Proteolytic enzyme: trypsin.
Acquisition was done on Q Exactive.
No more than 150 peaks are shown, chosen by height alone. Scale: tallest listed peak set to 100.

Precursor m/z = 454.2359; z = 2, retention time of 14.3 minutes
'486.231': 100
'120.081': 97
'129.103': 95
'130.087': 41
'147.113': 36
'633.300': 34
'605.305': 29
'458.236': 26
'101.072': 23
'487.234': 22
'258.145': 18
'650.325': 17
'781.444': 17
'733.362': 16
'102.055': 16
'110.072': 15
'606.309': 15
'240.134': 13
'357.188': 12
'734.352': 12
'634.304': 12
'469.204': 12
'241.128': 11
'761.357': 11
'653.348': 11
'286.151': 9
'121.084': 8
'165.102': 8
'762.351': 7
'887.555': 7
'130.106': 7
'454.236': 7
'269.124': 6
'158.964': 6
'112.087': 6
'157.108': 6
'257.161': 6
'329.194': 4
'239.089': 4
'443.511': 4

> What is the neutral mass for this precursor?
906.457 Da, the result of (m/z minus 1.00728) times 2.

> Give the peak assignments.
101.072 -> imm Q; 102.055 -> imm E; 112.087 -> imm R-NH3; 120.081 -> imm F; 121.084 -> imm F M+1; 129.103 -> y1-H2O; 130.087 -> y1-NH3; 130.106 -> y1-H2O M+1; 147.113 -> y1; 257.161 -> y2-H2O; 258.145 -> y2-NH3; 269.124 -> b2-NH3; 286.151 -> b2; 329.194 -> a3; 357.188 -> b3; 454.236 -> precursor^2; 458.236 -> a4; 469.204 -> b4-NH3; 486.231 -> b4; 487.234 -> b4 M+1; 605.305 -> a5; 606.309 -> a5 M+1; 633.300 -> b5; 634.304 -> b5 M+1; 733.362 -> a6; 761.357 -> b6

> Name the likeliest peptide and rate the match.
REAEFQK (0.99)

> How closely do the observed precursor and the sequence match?
The computed m/z is 454.2352; the error is therefore +1.4 ppm.

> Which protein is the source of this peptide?
Myosin-2 (Myh2, G3UW82), residues 1174 to 1180 (not unique: other genes encoding it, 4).